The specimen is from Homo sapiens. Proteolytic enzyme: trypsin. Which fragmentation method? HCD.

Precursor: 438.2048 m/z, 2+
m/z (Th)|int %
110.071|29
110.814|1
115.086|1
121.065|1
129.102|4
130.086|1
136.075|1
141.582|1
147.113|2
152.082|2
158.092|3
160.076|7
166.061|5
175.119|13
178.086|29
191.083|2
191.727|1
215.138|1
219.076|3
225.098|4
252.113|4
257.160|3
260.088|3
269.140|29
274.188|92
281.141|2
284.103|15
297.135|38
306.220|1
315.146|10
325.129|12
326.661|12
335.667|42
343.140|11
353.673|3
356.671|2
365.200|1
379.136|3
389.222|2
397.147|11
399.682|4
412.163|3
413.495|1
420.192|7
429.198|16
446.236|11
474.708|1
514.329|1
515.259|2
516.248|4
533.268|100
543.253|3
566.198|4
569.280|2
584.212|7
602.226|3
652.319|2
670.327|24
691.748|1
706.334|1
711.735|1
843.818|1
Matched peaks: y1 175.119; y2 274.188; y4 446.236; y5 533.268; y6 670.327; y6++ 335.667; b2 343.140; b5 602.226; y1-NH3 158.092; y2-NH3 257.160; y5-H2O 515.259; y6-H2O 652.319; y6-H2O++ 326.661; b2-H2O 325.129; b3-H2O 412.163; b5-H2O 584.212; a1 178.086; a2 315.146; precursor-H2O++ 429.198; internal HS 225.098; internal SGD 260.088; internal HSGD 397.147; imm H 110.071; imm Y 136.075
Suggested sequence: [Acetyl]-YHSGDVR - 0.99
Calculated mass: 874.3933 Da
Explained intensity: 73%
Cleavages seen: 5 of 6
Protein: Prostaglandin F2 receptor negative regulator (PTGFRN, Q9P2B2)